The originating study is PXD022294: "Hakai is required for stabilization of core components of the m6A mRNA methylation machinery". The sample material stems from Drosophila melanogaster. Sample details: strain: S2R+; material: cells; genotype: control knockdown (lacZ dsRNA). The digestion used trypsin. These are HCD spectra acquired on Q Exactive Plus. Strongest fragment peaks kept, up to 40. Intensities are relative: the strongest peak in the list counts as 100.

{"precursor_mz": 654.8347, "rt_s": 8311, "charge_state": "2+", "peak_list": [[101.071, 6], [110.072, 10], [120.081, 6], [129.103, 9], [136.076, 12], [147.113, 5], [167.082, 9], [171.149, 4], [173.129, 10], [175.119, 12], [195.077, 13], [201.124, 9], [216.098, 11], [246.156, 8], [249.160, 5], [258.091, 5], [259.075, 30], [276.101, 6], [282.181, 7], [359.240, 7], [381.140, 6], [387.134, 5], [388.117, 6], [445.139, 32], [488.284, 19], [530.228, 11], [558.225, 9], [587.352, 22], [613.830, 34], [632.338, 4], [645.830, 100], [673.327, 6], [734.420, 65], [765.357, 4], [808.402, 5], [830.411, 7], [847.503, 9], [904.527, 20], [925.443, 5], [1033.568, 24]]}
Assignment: QM(ox)EGIFVEIAR
Reliability: 99%
Other possibilities: none found
Modifications: oxidation on M2 | Monoisotopic mass: 1307.6544 Da | Mass error: +0.4 ppm | Bond coverage: 9 of 10 | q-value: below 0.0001 | Observed mass: 1307.655 Da | Order not shown by the fragments: Q1-M2
Fragment assignments: 175.119 y(1) +R | 246.156 y(2) +A | 359.240 y(3) +I | 488.284 y(4) +E | 587.352 y(5) +V | 734.420 y(6) +F | 847.503 y(7) +I | 904.527 y(8) +G | 1033.568 y(9) +E | 276.101 b(2) +QM(ox) | 258.091 b(2)-H2O | 259.075 b(2)-NH3 | 387.134 b(3)-H2O | 388.117 b(3)-NH3 | 445.139 b(4)-NH3 | 558.225 b(5)-NH3 | 101.071 a(1) | 645.830 parent-H2O(2+) | 120.081 Imm-F